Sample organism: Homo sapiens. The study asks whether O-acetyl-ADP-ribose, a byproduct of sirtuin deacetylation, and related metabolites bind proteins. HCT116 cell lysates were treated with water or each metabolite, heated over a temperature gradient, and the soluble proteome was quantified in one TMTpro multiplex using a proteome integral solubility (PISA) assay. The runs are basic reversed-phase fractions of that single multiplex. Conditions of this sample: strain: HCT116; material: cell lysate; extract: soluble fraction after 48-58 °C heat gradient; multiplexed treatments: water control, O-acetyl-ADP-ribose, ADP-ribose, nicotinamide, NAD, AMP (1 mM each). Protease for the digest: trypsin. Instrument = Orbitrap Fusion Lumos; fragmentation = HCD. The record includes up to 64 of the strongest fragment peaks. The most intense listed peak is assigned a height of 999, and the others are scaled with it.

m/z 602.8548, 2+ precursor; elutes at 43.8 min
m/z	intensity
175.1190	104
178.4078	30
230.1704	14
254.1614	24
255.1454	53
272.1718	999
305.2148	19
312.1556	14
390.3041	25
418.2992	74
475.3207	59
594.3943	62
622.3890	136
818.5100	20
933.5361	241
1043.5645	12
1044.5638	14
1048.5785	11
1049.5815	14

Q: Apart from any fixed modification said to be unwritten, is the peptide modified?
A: Yes. Modification(s): a TMTpro tag on the N-terminus.

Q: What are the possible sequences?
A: [TMTpro]-LGFPVDPR
Est. probability: 0.99

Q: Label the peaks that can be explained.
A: 175.1190 y1+, 254.1614 y2-H2O+, 255.1454 y2-NH3+, 272.1718 y2+, 305.2148 whole tag, 312.1556 internal-PVD, 390.3041 a1+, 418.2992 b1+, 475.3207 b2+, 594.3943 a3+, 622.3890 b3+, 818.5100 b5+, 933.5361 b6+

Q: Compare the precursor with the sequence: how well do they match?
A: The calculated value is m/z 602.8541, and the resulting error is +1.2 ppm.

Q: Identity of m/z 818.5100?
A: The identity of the m/z 818.5100 peak is b5+: the first 5 residues (LGFPV), charge 1+.

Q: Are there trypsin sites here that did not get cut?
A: It has none.